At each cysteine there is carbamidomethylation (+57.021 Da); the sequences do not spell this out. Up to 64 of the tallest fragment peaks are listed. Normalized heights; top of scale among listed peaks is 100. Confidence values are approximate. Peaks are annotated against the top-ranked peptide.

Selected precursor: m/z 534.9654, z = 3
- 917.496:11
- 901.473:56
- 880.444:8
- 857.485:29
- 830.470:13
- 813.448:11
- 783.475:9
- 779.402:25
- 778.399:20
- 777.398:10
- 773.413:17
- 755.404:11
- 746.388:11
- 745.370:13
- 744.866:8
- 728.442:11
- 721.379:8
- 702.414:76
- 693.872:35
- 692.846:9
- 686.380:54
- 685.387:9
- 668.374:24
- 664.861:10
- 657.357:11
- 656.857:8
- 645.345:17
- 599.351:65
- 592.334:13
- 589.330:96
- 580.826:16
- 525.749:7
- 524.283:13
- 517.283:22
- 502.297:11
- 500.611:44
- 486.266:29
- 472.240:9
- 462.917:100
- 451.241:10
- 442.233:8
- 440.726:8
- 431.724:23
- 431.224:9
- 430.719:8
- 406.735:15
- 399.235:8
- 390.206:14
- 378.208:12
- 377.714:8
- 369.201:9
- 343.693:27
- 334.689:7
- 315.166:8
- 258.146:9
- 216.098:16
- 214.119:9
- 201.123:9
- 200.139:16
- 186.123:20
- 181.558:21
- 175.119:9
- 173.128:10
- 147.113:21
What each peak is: 147.113 y1, 173.128 internal-SL-CO, 201.123 internal-SL, 216.098 internal-SQ, 258.146 y2-NH3, 315.166 internal-LSN, 334.689 b6-H2O 2+, 343.693 b6 2+, 378.208 b7-H2O 2+, 399.235 b3, 406.735 y7-H2O 2+, 442.233 b8-H2O 2+, 451.241 b8 2+, 486.266 b4, 502.297 y4, 589.330 y5, 599.351 b5, 664.861 b12 2+, 668.374 b6-H2O, 685.387 y6-NH3, 686.380 b6, 702.414 y6, 755.404 b7-H2O, 773.413 b7, 813.448 y7-NH3, 830.470 y7, 901.473 b8, 917.496 y8
Candidate peptides: {"RIESLSSQLSNLQK": "confident, 99%"}
Chemical formula: C67H119N21O24
Error: +0.4 ppm
Backbone bonds with an ion: 10 of 13
Taxon: Mus musculus
Cleavage: one end was not made by the enzyme
Stretches of unproven order: R1-E3, N11-L12

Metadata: organism=Mus musculus. Immortalized mouse bone-marrow-derived macrophages were stimulated with hexa-acylated Kdo2-lipid A or tetra-acylated lipid IVa extracellularly, by transfection, or by Pam3CSK4 priming followed by transfection (non-canonical inflammasome stimulation), and profiled by label-free proteomics. These runs are a pilot comparing acyloxyacyl hydrolase (AOAH) knockout and wild-type macrophages under double stimulation with Kdo2-lipid A. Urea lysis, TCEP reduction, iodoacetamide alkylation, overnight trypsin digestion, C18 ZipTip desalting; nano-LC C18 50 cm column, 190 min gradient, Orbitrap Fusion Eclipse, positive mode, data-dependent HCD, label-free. Proteins were cut into peptides with trypsin. The technique used to fragment the peptides was HCD.